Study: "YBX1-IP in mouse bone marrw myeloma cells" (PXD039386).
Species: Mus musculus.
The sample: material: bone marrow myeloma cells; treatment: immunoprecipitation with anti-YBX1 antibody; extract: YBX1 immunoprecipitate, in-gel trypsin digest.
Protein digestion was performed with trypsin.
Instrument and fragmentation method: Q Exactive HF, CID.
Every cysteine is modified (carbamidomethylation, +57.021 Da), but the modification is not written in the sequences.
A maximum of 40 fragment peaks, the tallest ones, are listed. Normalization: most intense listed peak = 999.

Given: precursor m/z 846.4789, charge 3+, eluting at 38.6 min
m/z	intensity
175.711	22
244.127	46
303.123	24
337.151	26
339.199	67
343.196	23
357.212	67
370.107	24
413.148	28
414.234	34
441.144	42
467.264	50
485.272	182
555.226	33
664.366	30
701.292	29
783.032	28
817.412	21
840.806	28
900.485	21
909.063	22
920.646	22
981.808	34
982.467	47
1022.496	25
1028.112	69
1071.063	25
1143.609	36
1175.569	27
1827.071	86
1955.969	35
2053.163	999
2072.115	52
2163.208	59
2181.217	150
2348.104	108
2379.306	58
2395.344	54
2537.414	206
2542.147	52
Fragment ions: 1827.071 y18, 2053.163 y20 +PE, 2181.217 y21 +Q, 2395.344 y23 +TL, 244.127 b3 +AAT, 357.212 b4 +L, 485.272 b5 +Q, 2163.208 b22, 339.199 b4-H2O, 467.264 b5-H2O, 840.806 precursor-NH3^3, 2537.414 precursor, 343.196 internal-TLQ, 414.234 internal-ATLQ
Plausible peptides:
1. AATLQPEPAASTALHHAVALVLLSR - 0.90
Mods: none
Molecular formula: C113H189N33O33
Mass error: +0.9 ppm
Matched intensity: 69%
Backbone bonds with an ion: 6 of 24
Measured neutral mass: 2536.415 Da
Residues whose order the peaks leave open: P6-E7, P8-L22, L23-R25